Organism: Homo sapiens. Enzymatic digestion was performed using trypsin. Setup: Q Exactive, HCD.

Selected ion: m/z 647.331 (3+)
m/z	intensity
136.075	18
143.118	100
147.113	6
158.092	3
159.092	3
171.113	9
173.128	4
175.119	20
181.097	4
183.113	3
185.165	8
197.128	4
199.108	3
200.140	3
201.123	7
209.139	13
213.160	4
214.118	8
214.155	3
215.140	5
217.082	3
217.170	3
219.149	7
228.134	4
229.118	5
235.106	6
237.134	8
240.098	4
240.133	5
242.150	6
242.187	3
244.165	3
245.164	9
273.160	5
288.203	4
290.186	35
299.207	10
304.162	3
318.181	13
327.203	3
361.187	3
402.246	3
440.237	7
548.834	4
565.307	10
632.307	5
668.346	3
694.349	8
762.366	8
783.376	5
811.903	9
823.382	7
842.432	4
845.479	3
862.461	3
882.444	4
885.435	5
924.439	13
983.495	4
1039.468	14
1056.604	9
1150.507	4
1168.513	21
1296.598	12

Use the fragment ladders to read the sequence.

Given a precursor m/z of 647.331 and a charge of 3+, the neutral mass equals 1938.971 Da.

y ladder as read from the C-terminus, with water plus a proton (19.018) as the base:
y1 175.119: +156.101 = R
y2 288.203: +113.084 = L/I
y3 402.246: +114.043 = N
y4 565.307: +163.061 = Y
y5 694.349: +129.042 = E
y6 823.382: +129.033 = E
y7 924.439: +101.057 = T
y8 1039.468: +115.029 = D
y9 1168.513: +129.045 = E
y10 1296.598: +128.085 = K
Intact peptide (MH+) less the final y ion: 643.38 = a gap (residues unknown)

b ladder from the N-terminus, baseline proton = 1.007:
b1 171.113: +170.106 = L/I with the terminal +57.02
b2 318.181: +147.068 = F

Given the precursor mass, the b ion at 318.181 and the y ion at 1296.598 break bonds that are 326.21 apart: a gap (residues unknown)

Reading, N- to C-terminus: [+57.0215]-LF<326.21>KEDTEEYNLR (unresolved stretches are given as masses). I and L are not distinguished.

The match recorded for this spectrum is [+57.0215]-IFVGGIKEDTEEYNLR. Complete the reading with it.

VGGI weighs 326.195, for the gap of 326.21.
Its calculated mass is 1938.969 Da, and the precursor gives 1938.971.

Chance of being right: 90%
Ions assigned: a1 143.118, a2 290.186, y9 1168.513, y1 175.119, imm. Y 136.075, y8 1039.468, b2 318.181, y7 924.439, y10 1296.598, y4 565.307, int(GIK) 299.207, y14(2+) 811.903, b1 171.113, y13(2+) 762.366, y5 694.349, int(VGG) 214.118, y6 823.382, y15(2+) 885.435, int(NL) 228.134, y9-H2O 1150.507, y2 288.203, int(DT) 217.082, int(NL-CO) 200.140, y1-NH3 158.092, y3 402.246, int(VGGI) 327.203, int(IK) 242.187, int(FVGG) 361.187